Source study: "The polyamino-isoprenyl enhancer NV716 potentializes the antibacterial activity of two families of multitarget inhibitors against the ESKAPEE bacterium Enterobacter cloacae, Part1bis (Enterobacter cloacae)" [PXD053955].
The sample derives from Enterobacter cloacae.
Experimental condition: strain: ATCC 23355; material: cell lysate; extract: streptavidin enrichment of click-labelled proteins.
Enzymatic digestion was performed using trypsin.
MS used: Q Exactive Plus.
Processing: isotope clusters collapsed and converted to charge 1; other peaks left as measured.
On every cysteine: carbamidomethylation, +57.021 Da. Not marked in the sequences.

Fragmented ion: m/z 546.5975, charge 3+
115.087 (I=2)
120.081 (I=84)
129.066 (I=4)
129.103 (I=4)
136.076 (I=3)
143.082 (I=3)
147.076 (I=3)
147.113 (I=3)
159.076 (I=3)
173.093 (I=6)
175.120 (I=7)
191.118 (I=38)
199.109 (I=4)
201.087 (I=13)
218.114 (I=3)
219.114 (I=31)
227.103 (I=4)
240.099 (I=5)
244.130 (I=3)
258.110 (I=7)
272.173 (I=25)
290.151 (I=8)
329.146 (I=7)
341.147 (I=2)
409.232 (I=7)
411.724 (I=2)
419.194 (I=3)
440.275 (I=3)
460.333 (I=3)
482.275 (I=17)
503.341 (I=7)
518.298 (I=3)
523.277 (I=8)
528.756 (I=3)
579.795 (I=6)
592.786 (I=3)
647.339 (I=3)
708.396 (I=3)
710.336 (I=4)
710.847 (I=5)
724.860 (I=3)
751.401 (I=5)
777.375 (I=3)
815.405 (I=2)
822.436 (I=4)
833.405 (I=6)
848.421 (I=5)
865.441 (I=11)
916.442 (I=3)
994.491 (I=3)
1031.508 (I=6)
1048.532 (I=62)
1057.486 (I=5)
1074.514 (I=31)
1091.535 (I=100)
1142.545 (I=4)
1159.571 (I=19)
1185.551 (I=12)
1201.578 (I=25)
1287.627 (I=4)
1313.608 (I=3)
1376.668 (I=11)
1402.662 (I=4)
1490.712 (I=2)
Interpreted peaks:
m/z 175.120: y1+
m/z 272.173: y2+
m/z 409.232: y3+
m/z 523.277: y4+
m/z 751.401: y6+
m/z 865.441: y7+
m/z 994.491: y8+
m/z 1091.535: y9+
m/z 710.336: y12++
m/z 1490.712: y13+
m/z 219.114: b2+
m/z 290.151: b3+
m/z 419.194: b4+
m/z 848.421: y7-NH3+
m/z 1074.514: y9-NH3+
m/z 1201.578: y10-H2O+
m/z 1402.662: y12-NH3+
m/z 191.118: a2+
m/z 115.087: internal-AA-CO
m/z 143.082: internal-AA
m/z 173.093: internal-AE-CO
m/z 199.109: internal-PE-CO
m/z 201.087: internal-AE
m/z 227.103: internal-PE
m/z 240.099: internal-EQ-H2O
m/z 258.110: internal-EQ
m/z 329.146: internal-AEQ
m/z 341.147: internal-PEN
m/z 120.081: Imm-F
Interpretation: FAAEQPENGK[Carbamyl]NHPR, high
Modifications: carbamylation on K10; Calculated monoisotopic mass: 1636.7706 Da; Precursor mass error: +0.0 ppm; Backbone bonds with an ion: 12 of 13; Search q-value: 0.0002; Precursor neutral mass: 1636.771 Da